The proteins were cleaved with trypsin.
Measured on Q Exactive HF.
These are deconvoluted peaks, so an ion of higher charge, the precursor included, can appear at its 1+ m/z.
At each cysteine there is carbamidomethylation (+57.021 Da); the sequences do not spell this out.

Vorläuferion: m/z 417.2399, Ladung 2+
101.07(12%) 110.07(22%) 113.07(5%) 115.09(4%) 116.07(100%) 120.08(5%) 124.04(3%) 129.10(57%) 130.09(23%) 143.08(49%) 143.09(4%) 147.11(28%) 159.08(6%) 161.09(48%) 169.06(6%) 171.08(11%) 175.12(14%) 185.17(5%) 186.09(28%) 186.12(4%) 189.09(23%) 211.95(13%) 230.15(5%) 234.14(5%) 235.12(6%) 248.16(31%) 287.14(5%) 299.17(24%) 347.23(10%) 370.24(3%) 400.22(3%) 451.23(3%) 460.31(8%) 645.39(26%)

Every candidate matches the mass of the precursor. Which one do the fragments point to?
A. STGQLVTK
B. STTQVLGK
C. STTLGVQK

(A)

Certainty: 99%
Peak assignments: 101.07 (immonium Q); 129.10 (y1-H2O); 130.09 (y1-NH3); 147.11 (y1); 161.09 (a2); 171.08 (b2-H2O); 189.09 (b2); 230.15 (y2-H2O); 248.16 (y2); 287.14 (int(TGQ)); 299.17 (int(GQL)); 347.23 (y3); 400.22 (int(TGQL)); 460.31 (y4); 645.39 (y6)